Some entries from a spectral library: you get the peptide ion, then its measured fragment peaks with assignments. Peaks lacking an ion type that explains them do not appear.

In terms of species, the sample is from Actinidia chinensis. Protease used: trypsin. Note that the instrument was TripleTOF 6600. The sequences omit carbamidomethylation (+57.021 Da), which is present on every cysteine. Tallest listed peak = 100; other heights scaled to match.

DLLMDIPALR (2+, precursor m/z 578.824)
201.123 Th / 21.4 (a2),
229.119 Th / 30.2 (b2),
342.202 Th / 55.7 (b3),
360.160 Th / 8.6 (int(LMD)),
456.289 Th / 42.8 (y4),
473.243 Th / 17.1 (b4),
588.271 Th / 21.4 (b5),
684.404 Th / 89.9 (y6),
701.348 Th / 47.1 (b6),
815.448 Th / 100.0 (y7),
928.528 Th / 34.3 (y8)
Certainty: 99%

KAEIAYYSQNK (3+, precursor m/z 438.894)
129.103 Th / 1.9 (y1-H2O),
130.089 Th / 1.5 (y1-NH3),
136.076 Th / 100.0 (imm Y),
216.100 Th / 2.4 (int(SQ)),
238.628 Th / 4.6 (y4^2),
261.152 Th / 3.9 (y2),
311.153 Th / 1.9 (y5-H2O^2),
327.137 Th / 2.2 (int(YY)),
329.183 Th / 2.4 (b3),
389.212 Th / 3.5 (y3),
392.688 Th / 3.4 (y6-H2O^2),
401.691 Th / 5.7 (y6^2),
432.890 Th / 3.9 (prec-H2O^3),
442.266 Th / 19.0 (b4),
476.246 Th / 51.7 (y4),
495.287 Th / 2.9 (b5-H2O),
513.304 Th / 85.4 (b5),
621.300 Th / 2.9 (y5-H2O),
622.273 Th / 3.4 (y5-NH3),
639.310 Th / 66.2 (y5),
676.369 Th / 57.9 (b6),
802.376 Th / 17.6 (y6),
839.438 Th / 4.8 (b7),
1314.664 Th / 6.8 (prec)
Certainty: 99%